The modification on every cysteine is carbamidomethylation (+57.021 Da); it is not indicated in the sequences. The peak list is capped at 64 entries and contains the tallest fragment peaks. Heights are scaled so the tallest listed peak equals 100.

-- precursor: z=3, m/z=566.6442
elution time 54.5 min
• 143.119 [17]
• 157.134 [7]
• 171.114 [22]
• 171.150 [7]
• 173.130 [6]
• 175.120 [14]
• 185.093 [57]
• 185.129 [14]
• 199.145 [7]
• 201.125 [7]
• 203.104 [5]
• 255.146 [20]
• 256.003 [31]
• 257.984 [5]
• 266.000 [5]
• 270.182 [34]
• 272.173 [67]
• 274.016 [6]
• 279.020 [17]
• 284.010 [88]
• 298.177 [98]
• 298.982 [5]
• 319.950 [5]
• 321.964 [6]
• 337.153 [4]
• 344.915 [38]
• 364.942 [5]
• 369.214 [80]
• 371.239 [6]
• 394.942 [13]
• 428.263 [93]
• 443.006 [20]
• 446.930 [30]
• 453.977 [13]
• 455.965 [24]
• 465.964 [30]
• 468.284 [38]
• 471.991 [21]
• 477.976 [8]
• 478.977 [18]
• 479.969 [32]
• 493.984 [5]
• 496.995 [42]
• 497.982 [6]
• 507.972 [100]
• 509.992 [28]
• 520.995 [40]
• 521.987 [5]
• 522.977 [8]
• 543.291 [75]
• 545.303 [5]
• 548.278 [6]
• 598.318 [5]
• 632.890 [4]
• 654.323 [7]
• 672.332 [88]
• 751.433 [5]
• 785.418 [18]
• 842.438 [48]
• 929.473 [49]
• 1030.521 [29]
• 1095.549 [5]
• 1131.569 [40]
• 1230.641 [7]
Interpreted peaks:
175.120,y1+
272.173,y2+
371.239,y3+
428.263,y4+
543.291,y5+
672.332,y6+
785.418,y7+
842.438,y8+
929.473,y9+
1030.521,y10+
1131.569,y11+
1230.641,y12+
185.093,b2+
298.177,b3+
369.214,b4+
468.284,b5+
255.146,y2-NH3+
654.323,y6-H2O+
751.433,b8-H2O+
270.182,a3+
143.119,int AV-CO
157.134,int AL-CO
171.114,int AV
171.150,int VV-CO
173.130,int VT-CO
185.129,int AL
199.145,int VV
201.125,int VT
203.104,int TT
Sequences that fit:
  [Acetyl]-AALAVVTTSGLEDGVPR | 99%
Share of listed intensity explained: 59% | Backbone bonds with an ion: 15 of 16 | Taxon: Homo sapiens

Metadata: Sample source (organism): Homo sapiens. Note that fragmentation was by HCD.